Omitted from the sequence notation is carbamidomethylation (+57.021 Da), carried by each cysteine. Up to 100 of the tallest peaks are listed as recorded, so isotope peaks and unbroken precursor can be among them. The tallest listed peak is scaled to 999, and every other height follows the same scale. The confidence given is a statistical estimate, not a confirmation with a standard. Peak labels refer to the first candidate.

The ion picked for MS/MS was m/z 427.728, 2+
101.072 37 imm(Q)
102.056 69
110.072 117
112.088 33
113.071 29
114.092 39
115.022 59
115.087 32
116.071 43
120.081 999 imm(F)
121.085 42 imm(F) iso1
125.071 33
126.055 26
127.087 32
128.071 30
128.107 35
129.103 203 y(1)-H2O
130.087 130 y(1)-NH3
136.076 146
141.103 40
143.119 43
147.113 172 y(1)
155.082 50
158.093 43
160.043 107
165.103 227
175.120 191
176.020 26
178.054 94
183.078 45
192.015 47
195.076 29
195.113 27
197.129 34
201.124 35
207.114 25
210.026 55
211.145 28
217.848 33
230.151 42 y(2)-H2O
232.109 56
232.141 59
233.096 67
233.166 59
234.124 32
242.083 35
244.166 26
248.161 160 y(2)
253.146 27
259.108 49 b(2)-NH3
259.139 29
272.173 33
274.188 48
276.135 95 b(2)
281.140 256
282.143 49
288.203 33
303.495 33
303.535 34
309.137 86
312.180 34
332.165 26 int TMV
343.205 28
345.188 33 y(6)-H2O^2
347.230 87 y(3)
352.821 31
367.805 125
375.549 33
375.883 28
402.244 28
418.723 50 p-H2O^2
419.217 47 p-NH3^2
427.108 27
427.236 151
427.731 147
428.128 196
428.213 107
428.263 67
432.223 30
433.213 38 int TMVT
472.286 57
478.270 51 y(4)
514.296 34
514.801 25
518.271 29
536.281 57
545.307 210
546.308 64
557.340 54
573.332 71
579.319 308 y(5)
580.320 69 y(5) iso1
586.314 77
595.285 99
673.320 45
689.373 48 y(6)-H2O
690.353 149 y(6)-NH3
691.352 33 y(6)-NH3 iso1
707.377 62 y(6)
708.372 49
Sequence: FQTMVTK
How sure: 99%
Formula: C38H63N9O11S
Theoretical neutral mass: 853.4368 Da
Backbone bonds with an ion: 6 of 6
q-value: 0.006
From protein: Stalk domain-containing protein (KB449_36155, A0ABT6TU81)
Location: 263-269
Precursor neutral mass: 853.441 Da

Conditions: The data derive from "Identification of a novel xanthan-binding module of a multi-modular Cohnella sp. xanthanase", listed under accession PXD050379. Organism(s): Cohnella sp. Culture supernatants in LDS buffer, short NuPAGE run, in-gel trypsin digestion; nanoLC C18 110 min gradient on Q Exactive HF-X, positive DDA HCD; MaxQuant LFQ. Sample details: strain: 56 VKM B-36720; genome: JAZDQE000000000; material: culture supernatant (secretome); extract: in-gel tryptic digest. Proteins were cut into peptides with trypsin. These are HCD spectra.